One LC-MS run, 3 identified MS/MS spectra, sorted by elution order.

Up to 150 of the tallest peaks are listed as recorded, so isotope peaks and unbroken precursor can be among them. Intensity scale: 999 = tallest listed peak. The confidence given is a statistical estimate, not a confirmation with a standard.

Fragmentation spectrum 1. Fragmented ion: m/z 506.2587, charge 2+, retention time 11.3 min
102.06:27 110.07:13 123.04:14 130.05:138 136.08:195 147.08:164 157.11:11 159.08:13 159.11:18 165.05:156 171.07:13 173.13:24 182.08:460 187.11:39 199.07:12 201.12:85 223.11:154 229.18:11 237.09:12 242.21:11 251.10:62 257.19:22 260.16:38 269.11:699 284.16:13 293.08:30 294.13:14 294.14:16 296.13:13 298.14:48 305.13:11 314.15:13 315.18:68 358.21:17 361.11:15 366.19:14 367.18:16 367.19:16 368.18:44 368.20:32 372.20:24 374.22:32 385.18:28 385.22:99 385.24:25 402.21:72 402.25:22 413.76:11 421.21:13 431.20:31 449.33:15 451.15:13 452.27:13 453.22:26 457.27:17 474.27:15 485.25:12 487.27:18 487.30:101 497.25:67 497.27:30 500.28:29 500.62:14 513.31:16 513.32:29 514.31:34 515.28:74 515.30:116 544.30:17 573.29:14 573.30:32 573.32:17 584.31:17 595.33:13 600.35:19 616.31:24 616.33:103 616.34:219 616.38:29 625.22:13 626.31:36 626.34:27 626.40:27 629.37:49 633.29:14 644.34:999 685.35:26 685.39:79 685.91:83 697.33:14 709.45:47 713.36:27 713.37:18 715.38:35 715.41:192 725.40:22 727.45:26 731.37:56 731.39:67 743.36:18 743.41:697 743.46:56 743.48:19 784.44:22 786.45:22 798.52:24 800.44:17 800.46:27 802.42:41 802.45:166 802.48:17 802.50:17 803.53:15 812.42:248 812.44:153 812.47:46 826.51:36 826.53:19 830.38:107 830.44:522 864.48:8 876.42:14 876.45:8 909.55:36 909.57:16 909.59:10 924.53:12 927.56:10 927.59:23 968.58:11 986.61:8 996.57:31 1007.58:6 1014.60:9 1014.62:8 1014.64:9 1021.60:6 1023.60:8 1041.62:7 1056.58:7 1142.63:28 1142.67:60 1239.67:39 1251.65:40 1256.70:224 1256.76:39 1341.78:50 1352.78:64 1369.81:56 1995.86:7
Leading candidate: ASRSLEVSY
Estimated confidence: very strong
Formula: C43H70N12O16; Monoisotopic mass: 1010.5033 Da
Marked peaks: 182.08 (y1), 269.11 (y2), 368.18 (y3), 697.33 (y6), 159.08 (b2), 315.18 (b3), 402.21 (b4), 515.30 (b5), 644.34 (b6), 743.41 (b7), 372.20 (b7²⁺), 830.44 (b8), 251.10 (y2-H2O), 298.14 (b3-NH3), 385.18 (b4-NH3), 497.27 (b5-H2O), 626.31 (b6-H2O), 725.40 (b7-H2O), 812.42 (b8-H2O), 374.22 (a4), 487.30 (a5), 616.34 (a6), 715.41 (a7), 802.45 (a8), 497.25 (precursor-H2O²⁺), 159.11 (VS-CO internal), 173.13 (SL-CO internal), 187.11 (VS internal), 201.12 (SL internal), 102.06 (imm. E), 136.08 (imm. Y)

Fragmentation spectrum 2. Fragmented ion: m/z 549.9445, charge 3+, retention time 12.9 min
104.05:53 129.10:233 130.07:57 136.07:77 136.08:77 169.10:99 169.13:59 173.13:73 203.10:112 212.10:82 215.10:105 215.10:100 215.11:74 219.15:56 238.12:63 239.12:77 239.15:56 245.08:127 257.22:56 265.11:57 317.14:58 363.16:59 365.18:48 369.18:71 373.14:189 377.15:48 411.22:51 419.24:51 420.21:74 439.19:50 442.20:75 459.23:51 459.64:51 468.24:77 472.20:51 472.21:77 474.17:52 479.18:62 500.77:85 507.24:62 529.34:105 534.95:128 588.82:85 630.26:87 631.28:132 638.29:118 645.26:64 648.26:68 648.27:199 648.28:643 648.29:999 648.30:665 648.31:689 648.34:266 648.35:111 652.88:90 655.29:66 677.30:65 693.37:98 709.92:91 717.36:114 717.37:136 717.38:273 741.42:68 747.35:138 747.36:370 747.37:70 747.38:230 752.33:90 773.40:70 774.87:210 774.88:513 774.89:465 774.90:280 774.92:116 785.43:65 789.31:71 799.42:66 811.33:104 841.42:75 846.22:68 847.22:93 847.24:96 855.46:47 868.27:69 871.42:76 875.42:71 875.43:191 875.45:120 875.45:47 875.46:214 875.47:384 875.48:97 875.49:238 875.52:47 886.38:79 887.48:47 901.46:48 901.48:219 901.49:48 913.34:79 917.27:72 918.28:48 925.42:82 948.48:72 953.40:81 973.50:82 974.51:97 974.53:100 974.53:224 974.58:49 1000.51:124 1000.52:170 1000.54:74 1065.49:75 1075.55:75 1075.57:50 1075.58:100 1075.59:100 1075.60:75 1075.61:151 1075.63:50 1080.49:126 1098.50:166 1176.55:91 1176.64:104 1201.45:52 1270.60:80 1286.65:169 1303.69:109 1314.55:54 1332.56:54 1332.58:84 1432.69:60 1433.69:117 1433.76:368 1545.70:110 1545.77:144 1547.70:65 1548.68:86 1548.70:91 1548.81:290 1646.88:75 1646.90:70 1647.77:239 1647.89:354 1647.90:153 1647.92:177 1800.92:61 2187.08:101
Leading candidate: VDEQTTVKVPMMNR
Estimated confidence: very strong
Formula: C68H118N20O23S2; Monoisotopic mass: 1646.8120 Da
Marked peaks: 420.21 (y3), 648.29 (y5), 747.36 (y6), 875.46 (y7), 974.53 (y8), 1075.58 (y9), 1176.64 (y10), 588.82 (y10²⁺), 1433.69 (y12), 717.37 (y12²⁺), 1548.70 (y13), 774.88 (y13²⁺), 215.10 (b2), 472.21 (b4), 901.48 (b8), 1000.52 (b9), 500.77 (b9²⁺), 631.28 (y5-NH3), 1286.65 (y11-H2O), 373.14 (DEQ internal), 104.05 (imm. M)

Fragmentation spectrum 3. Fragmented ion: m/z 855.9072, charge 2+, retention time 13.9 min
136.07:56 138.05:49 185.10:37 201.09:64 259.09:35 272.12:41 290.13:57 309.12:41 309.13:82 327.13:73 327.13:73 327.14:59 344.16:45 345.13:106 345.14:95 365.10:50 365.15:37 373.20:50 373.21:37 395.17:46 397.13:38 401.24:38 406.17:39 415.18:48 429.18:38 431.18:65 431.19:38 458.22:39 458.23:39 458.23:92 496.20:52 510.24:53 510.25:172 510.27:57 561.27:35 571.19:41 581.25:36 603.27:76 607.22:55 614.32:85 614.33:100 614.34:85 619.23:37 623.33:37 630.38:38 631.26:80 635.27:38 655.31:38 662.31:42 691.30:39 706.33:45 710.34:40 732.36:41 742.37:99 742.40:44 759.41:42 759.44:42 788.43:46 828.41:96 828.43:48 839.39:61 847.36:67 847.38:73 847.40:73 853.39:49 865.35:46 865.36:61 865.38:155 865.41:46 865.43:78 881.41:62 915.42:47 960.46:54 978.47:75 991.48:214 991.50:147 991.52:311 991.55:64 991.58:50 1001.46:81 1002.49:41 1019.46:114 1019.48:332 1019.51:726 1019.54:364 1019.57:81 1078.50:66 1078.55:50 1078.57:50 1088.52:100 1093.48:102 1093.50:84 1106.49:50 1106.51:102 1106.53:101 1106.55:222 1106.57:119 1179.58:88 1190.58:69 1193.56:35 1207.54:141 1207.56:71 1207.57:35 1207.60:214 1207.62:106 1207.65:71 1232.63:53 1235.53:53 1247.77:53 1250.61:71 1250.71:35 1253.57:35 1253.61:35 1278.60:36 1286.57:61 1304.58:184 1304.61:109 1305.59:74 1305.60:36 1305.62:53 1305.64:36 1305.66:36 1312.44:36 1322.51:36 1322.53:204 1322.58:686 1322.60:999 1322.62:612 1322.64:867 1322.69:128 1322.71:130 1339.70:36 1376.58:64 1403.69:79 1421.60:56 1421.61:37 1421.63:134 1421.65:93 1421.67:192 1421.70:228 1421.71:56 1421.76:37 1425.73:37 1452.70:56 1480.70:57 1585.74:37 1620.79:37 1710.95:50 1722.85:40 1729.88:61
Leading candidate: [+42.0106]-SSQIRQNYSTDVEAA
Estimated confidence: very strong
Formula: C70H111N21O29; Monoisotopic mass: 1709.7857 Da
Marked peaks: 290.13 (y3), 1253.57 (y11), 345.14 (b3), 458.23 (b4), 614.33 (b5), 742.37 (b6), 1019.48 (b8), 510.25 (b8²⁺), 1106.53 (b9), 1207.56 (b10), 1322.60 (b11), 1421.67 (b12), 272.12 (y3-H2O), 327.13 (b3-H2O), 839.39 (b7-NH3), 1001.46 (b8-H2O), 1002.49 (b8-NH3), 1088.52 (b9-H2O), 1190.58 (b10-NH3), 1304.58 (b11-H2O), 1305.60 (b11-NH3), 1403.69 (b12-H2O), 991.50 (a8), 1078.55 (a9), 1179.58 (a10), 847.40 (precursor-NH3²⁺), 365.15 (NYS internal), 406.17 (QNY internal), 415.18 (DVEA internal), 136.07 (imm. Y), 1305.59 (b11-H2O iso1)

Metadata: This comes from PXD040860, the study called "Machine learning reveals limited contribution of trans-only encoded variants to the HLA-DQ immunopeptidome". Taxon: Homo sapiens. The sample: run type: fraction series; strain: IHW09060; material: HLA-homozygous B lymphoblastoid cells; medium: RPMI with 15% fetal bovine serum and sodium pyruvate; extract: HLA-DQ-bound peptides (SPVL3 antibody affinity eluate); fraction: RP-HPLC fraction 18. No protease was used to prepare these peptides. The mass spectrometer used for acquisition was TripleTOF 5600.